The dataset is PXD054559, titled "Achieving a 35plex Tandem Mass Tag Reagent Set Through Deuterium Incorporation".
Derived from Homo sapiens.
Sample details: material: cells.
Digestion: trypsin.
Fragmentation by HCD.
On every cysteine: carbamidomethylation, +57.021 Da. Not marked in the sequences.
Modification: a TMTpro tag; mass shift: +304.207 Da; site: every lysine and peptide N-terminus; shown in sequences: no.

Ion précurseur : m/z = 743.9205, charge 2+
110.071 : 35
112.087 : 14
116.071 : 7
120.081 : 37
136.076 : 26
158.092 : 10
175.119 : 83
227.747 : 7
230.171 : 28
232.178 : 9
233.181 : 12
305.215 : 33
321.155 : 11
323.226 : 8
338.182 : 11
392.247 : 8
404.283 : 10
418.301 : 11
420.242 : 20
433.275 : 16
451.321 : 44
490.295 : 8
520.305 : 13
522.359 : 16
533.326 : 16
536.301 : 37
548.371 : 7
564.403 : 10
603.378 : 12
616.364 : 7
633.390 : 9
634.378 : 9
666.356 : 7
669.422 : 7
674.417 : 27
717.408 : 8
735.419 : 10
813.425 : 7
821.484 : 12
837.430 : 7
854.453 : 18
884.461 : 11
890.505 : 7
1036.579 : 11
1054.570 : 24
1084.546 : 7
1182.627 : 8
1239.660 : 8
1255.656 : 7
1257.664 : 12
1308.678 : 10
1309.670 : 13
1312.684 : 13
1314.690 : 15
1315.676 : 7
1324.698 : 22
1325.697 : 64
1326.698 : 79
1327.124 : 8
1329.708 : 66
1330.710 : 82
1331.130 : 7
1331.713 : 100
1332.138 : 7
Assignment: QGLAFSQIYR (confidence 99%)
Modifications: only the fixed ones
Matched intensity: 29%
Bonds covered: 8 of 9
Taxon: Homo sapiens
Observed mass: 1485.826 Da
Residues the ladder does not order: S6-Q7
Identified fragments: 175.119 [y1 +R], 338.182 [y2 +Y], 666.356 [y5 +SQI], 813.425 [y6 +F], 884.461 [y7 +A], 1054.570 [y9 +GL], 433.275 [b1 +Q], 490.295 [b2 +G], 603.378 [b3 +L], 674.417 [b4 +A], 821.484 [b5 +F], 1036.579 [b7 +SQ], 158.092 [y1-NH3], 321.155 [y2-NH3], 890.505 [b6-H2O], 112.087 [R-NH3 immonium], 120.081 [F immonium], 136.076 [Y immonium], 305.215 [intact tag]